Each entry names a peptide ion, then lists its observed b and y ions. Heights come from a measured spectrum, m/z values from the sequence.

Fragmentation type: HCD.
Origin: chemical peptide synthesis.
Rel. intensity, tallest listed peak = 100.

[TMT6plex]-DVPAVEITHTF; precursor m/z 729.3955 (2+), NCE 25
1191.657 [1] = b9+
1054.598 [24] = b8+
1014.525 [4] = y9+
953.551 [15] = b7+
840.466 [15] = b6+
747.367 [2] = y6+
711.424 [12] = b5+
646.856 [100] = b10++
618.325 [5] = y5+
612.355 [3] = b4+
596.332 [40] = b9++
505.241 [13] = y4+
444.266 [11] = b2+
404.193 [22] = y3+
345.197 [4] = b1+
267.134 [3] = y2+

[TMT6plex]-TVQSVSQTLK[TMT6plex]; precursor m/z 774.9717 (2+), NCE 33
1218.725 [17] = y9+
1173.668 [12] = b9+
1119.657 [24] = y8+
1060.584 [13] = b8+
991.599 [30] = y7+
959.536 [12] = b7+
904.567 [15] = y6+
831.477 [16] = b6+
805.498 [68] = y5+
744.445 [49] = b5+
718.466 [15] = y4+
645.377 [42] = b4+
590.407 [36] = y3+
560.332 [1] = y8++
558.345 [56] = b3+
489.360 [34] = y2+
430.286 [72] = b2+
376.276 [100] = y1+
331.218 [72] = b1+

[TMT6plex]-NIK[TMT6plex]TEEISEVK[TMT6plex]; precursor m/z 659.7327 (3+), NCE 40
1502.847 [3] = b9+
1173.688 [7] = b6+
1163.636 [15] = y8+
1062.588 [5] = y7+
933.545 [10] = y6+
817.492 [7] = y10++
814.555 [3] = b3+
804.503 [17] = y5+
801.461 [6] = b10++
760.950 [11] = y9++
751.927 [33] = b9++
691.419 [100] = y4+
687.406 [19] = b8++
643.890 [21] = b7++
604.387 [18] = y3+
587.348 [80] = b6++
522.826 [38] = b5++
475.344 [37] = y2+
458.305 [13] = b4++
457.297 [20] = b2+
407.781 [16] = b3++
376.276 [80] = y1+
344.213 [42] = b1+

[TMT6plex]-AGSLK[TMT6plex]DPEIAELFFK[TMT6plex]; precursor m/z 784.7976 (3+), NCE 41
1322.756 [8] = y9+
1256.725 [2] = b8+
1096.660 [3] = y7+
1030.630 [8] = b6+
983.576 [7] = y6+
915.603 [2] = b5+
912.539 [5] = y5+
841.990 [4] = b12++
785.448 [18] = b11++
783.497 [10] = y4+
720.927 [10] = b10++
685.408 [10] = b9++
670.413 [19] = y3+
628.866 [31] = b8++
564.345 [2] = b7++
558.345 [6] = b4+
523.344 [25] = y2+
515.818 [100] = b6++
458.305 [7] = b5++
445.261 [10] = b3+
376.276 [24] = y1+
358.229 [4] = b2+
301.207 [9] = b1+
120.081 [4] = imm. F

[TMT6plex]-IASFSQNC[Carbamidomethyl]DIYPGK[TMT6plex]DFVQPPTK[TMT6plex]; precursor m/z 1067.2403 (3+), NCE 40
1528.730 [3] = b11+
1365.667 [7] = b10+
1252.583 [33] = b9+
1137.556 [3] = b8+
1078.048 [4] = b15++
977.525 [8] = b7+
974.569 [2] = y13++
918.027 [2] = y12++
863.482 [9] = b6+
836.495 [7] = y11++
799.488 [3] = y5+
735.424 [15] = b5+
671.429 [100] = y4+
648.392 [19] = b4+
574.376 [40] = y3+
501.323 [33] = b3+
477.323 [9] = y2+
414.291 [33] = b2+
376.276 [33] = y1+
343.254 [42] = b1+
336.218 [1] = y4++
287.692 [2] = y3++

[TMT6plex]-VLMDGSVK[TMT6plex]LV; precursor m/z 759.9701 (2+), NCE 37
1190.702 [38] = y9+
1077.618 [15] = y8+
946.577 [20] = y7+
931.512 [18] = b7+
832.444 [23] = b6+
831.550 [64] = y6+
774.529 [8] = y5+
745.412 [7] = b5+
701.431 [27] = b9++
688.390 [74] = b4+
644.889 [54] = b8++
588.428 [33] = y3+
573.363 [21] = b3+
442.323 [62] = b2+
329.239 [100] = b1+
231.170 [14] = y2+